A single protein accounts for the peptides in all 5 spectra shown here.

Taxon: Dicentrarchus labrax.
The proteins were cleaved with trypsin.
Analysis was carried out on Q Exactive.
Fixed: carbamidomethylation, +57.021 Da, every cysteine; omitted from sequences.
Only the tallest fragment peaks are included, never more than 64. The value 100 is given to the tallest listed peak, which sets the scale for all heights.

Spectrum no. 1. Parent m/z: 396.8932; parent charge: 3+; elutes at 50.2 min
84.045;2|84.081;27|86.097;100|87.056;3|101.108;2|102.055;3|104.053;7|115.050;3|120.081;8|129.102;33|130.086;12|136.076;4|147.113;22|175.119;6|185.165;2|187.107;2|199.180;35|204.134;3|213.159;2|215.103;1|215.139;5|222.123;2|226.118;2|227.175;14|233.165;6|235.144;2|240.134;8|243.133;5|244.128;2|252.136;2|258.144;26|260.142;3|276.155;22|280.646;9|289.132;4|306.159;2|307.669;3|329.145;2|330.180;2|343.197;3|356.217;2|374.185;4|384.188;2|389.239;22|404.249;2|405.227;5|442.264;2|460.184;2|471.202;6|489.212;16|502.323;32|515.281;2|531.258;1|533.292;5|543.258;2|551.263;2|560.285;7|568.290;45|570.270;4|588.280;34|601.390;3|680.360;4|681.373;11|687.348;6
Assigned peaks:
mz,ion
147.113,y_1 +K
276.155,y_2 +E
389.239,y_3 +L
502.323,y_4 +L
601.390,y_5 +V
115.050,b_2 +GG
374.185,b_4 +MK
489.212,b_5 +D
588.280,b_6 +V
687.348,b_7 +V
129.102,y_1-H2O
130.086,y_1-NH3
258.144,y_2-H2O
471.202,b_5-H2O
570.270,b_6-H2O
87.056,a_2
560.285,a_6
185.165,int(VL-CO)
187.107,int(DV-CO)
199.180,int(LL-CO)
213.159,int(VL)
215.103,int(DV)
215.139,int(LE-CO)
227.175,int(LL)
243.133,int(LE)
244.128,int(KD)
260.142,int(MK)
343.197,int(KDV)
356.217,int(LLE)
442.264,int(KDVV)
84.045,imm E-H2O
84.081,imm K-NH3
86.097,imm L/I
101.108,imm K
102.055,imm E
104.053,imm M
Peptide candidates:
  GGMKDVVLLEK (0.99)

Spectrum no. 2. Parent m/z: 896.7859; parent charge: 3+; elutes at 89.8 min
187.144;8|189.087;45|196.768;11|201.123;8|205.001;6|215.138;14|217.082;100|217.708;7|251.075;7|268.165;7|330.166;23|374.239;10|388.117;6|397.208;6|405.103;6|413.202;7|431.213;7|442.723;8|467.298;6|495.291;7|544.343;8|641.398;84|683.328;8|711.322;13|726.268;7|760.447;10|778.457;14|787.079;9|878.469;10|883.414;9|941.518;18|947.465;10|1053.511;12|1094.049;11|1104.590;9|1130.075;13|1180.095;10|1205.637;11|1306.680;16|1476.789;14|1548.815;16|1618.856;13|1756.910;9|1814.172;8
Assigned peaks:
mz,ion
374.239,y_3 +NLK
544.343,y_5 +GI
641.398,y_6 +P
778.457,y_7 +H
941.518,y_8 +Y
1104.590,y_9 +Y
1205.637,y_10 +T
1306.680,y_11 +T
1476.789,y_13 +GL
1618.856,y_15 +AA
878.469,y_16²⁺ +H
1094.049,y_20²⁺
1180.095,y_22²⁺ +TA
217.082,b_2 +SE
330.166,b_3 +L
431.213,b_4 +T
413.202,b_4-H2O
189.087,a_2
187.144,int(LT-CO)
215.138,int(LT)
268.165,int(PGI)
495.291,int(PGINL)
Peptide candidates:
  SELTAGSTWHAAGLTTYYHPGINLK (0.99)

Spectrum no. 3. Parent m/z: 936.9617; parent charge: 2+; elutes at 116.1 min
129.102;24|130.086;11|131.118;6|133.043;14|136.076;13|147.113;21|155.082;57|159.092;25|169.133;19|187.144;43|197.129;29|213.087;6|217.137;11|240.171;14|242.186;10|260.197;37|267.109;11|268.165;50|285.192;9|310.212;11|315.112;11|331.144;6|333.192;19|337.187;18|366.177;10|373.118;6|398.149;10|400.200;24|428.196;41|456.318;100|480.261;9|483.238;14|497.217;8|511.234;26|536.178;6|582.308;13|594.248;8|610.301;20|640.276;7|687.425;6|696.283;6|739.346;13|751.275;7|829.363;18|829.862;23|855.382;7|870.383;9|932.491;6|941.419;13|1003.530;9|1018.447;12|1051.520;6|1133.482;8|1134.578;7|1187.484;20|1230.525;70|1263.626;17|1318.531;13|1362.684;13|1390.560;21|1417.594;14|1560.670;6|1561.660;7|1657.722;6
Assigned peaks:
mz,ion
147.113,y_1 +K
260.197,y_2 +L
456.318,y_4 +PV
932.491,y_8
1003.530,y_9 +A
1134.578,y_10 +M
1263.626,y_11 +E
1362.684,y_12 +V
511.234,b_4
610.301,b_5 +V
739.346,b_6 +E
870.383,b_7 +M
941.419,b_8 +A
1187.484,b_10 +MD
594.248,b_10²⁺
1318.531,b_11 +M
1417.594,b_12 +V
129.102,y_1-H2O
130.086,y_1-NH3
242.186,y_2-H2O
217.137,a_2
483.238,a_4
582.308,a_5
310.212,int(PVL)
366.177,int(EHV)
398.149,int(MEH)
497.217,int(MEHV)
Peptide candidates:
  IMEHVEMAMDMVPVLK (0.99)

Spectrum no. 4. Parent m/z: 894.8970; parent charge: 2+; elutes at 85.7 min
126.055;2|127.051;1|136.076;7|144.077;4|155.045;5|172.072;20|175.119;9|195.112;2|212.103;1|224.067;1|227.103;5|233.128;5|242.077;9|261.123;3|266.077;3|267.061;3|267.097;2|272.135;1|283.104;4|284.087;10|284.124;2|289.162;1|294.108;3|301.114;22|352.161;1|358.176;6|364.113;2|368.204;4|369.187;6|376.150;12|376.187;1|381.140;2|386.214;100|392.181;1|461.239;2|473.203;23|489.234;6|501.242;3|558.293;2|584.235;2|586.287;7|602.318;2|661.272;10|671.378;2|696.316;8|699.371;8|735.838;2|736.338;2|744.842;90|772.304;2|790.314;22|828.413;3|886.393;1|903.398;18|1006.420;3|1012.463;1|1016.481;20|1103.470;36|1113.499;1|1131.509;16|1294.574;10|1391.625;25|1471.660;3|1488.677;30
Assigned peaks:
mz,ion
175.119,y_1 +R
289.162,y_2 +N
386.214,y_3 +P
501.242,y_4 +D
661.272,y_5 +C
790.314,y_6 +E
903.398,y_7 +I
1016.481,y_8 +L
1131.509,y_9 +D
1294.574,y_10 +Y
1391.625,y_11 +P
696.316,y_11²⁺
1488.677,y_12 +P
744.842,y_12²⁺
172.072,b_2 +NG
301.114,b_3 +E
886.393,b_8
272.135,y_2-NH3
368.204,y_3-H2O
369.187,y_3-NH3
772.304,y_6-H2O
1113.499,y_9-H2O
1471.660,y_12-NH3
735.838,y_12-H2O²⁺
155.045,b_2-NH3
283.104,b_3-H2O
284.087,b_3-NH3
381.140,b_4-NH3
144.077,a_2
195.112,int(PP)
212.103,int(PN)
227.103,int(EP)
233.128,int(PY-CO)
261.123,int(PY)
284.124,int(GEP)
358.176,int(PPY)
376.150,int(PYD)
392.181,int(YDL)
473.203,int(PPYD)
489.234,int(PYDL)
586.287,int(PPYDL)
602.318,int(PYDLI)
699.371,int(PPYDLI)
136.076,imm Y
736.338,y_12-H2O²⁺ 13C
Peptide candidates:
  NGEPPYDLIECDPNR (0.99)

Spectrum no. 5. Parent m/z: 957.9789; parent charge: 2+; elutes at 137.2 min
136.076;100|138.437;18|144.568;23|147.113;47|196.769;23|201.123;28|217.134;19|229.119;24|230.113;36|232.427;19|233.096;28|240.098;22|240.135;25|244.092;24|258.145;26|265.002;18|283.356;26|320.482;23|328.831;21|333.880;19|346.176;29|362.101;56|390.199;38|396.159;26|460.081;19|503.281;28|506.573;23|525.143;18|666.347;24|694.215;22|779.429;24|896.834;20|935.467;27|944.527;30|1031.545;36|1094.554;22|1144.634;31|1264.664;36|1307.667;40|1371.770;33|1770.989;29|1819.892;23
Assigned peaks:
mz,ion
147.113,y_1 +K
390.199,y_3 +DQ
503.281,y_4 +I
666.347,y_5 +Y
779.429,y_6 +L
1094.554,y_8 +WE
1264.664,y_10 +LG
201.123,b_2 +IS
258.145,y_2-NH3
346.176,b_3-H2O
136.076,imm Y
Peptide candidates:
  ISYTGELGWELYIDQK (0.99)

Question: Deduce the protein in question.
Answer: Dimethylglycine dehydrogenase, mitochondrial (dmgdh, A0A8C4DC00).

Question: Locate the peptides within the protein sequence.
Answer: GGMKDVVLLEK (76-86), SELTAGSTWHAAGLTTYYHPGINLK (87-111), IMEHVEMAMDMVPVLK (350-365), NGEPPYDLIECDPNR (422-436), ISYTGELGWELYIDQK (679-694).

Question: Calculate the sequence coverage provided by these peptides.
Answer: Sequence coverage: 83/870 residues, 10%.